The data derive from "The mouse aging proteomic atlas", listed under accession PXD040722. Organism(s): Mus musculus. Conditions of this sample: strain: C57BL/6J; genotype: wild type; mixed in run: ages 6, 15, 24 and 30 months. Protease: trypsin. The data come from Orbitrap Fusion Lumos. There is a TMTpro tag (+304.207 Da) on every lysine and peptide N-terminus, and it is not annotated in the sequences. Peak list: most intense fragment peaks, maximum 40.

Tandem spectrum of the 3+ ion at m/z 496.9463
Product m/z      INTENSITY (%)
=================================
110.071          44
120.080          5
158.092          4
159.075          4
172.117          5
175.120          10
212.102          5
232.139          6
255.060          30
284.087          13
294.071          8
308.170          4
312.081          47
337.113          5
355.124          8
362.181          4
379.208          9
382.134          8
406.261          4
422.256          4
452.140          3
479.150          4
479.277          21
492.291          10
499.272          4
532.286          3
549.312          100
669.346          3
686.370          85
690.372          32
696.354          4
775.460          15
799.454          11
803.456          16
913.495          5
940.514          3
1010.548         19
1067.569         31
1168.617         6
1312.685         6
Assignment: no confident match